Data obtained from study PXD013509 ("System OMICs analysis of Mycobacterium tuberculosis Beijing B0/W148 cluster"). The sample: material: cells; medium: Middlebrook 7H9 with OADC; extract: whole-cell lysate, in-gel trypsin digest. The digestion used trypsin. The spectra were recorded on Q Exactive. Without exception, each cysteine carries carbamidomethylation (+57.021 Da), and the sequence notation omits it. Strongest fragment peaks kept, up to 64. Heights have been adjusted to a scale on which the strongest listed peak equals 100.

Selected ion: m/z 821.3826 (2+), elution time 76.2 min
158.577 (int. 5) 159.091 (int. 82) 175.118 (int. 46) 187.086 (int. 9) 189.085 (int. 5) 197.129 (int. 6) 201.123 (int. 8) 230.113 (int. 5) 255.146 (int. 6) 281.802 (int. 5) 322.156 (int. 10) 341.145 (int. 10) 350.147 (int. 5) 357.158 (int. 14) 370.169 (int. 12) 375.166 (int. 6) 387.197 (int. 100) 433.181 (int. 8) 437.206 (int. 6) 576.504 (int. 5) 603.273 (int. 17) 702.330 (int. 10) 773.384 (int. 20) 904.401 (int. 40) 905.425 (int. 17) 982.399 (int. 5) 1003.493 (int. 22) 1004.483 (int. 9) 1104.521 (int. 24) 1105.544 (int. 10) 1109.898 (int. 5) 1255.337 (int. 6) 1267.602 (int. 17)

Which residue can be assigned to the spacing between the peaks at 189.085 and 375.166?
Peak-to-peak difference 186.081; matches tryptophan (W), residue mass 186.079.

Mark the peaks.
175.118 y1 +R, 387.197 y3 +PD, 603.273 y5 +TD, 702.330 y6 +V, 773.384 y7 +A, 904.401 y8 +M, 1003.493 y9 +V, 1104.521 y10 +T, 1267.602 y11 +Y, 189.085 b2 +ST, 375.166 b3 +W, 370.169 y3-NH3, 357.158 b3-H2O, 201.123 internal-TV, 322.156 internal-WY-CO, 350.147 internal-WY, 159.091 immonium W

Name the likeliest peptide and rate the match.
STWYTVMAVTDPDR, probability 99%

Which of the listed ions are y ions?
y1, y3, y5, y6, y7, y8, y9, y10 and y11.